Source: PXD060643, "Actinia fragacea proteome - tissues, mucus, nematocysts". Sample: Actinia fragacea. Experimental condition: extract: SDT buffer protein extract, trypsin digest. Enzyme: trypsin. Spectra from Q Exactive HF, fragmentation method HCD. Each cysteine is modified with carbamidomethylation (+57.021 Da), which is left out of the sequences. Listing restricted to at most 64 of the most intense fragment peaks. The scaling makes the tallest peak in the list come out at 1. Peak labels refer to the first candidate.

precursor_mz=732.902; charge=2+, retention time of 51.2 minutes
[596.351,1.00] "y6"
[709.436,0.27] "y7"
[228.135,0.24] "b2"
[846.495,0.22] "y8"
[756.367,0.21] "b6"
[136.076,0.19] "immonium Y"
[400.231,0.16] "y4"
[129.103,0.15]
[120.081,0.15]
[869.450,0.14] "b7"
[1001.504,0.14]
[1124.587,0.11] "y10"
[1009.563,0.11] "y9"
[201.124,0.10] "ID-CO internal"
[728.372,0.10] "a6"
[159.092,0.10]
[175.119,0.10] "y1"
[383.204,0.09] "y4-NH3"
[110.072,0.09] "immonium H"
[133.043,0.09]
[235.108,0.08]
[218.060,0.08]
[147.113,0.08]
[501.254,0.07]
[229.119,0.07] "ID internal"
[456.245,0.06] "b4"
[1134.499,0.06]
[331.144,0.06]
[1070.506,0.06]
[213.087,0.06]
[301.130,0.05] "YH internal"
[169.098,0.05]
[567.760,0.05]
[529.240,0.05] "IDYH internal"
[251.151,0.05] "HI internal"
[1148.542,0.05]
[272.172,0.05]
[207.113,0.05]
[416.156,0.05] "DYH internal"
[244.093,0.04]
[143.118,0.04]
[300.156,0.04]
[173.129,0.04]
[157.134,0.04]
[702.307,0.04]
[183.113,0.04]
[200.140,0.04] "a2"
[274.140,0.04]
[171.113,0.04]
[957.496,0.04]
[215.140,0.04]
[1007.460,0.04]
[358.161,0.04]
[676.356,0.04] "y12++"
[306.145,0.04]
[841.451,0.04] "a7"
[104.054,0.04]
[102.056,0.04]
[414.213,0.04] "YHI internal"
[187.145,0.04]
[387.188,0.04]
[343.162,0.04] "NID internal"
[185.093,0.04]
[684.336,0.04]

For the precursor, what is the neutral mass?
Neutral mass: 1463.789 Da; formula: (m/z − 1.00728) × 2.

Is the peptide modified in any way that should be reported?
No modifications to list.

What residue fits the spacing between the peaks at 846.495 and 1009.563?
The interval measures 163.068 and matches tyrosine (Y), residue mass 163.063.

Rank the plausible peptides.
LNIDYHIPVPGAR
Reliability: 99%
Next best: n/a

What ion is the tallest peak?
Peak m/z 596.351 -> y6: the last 6 residues (PVPGAR), charge 1+.

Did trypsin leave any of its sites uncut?
None present.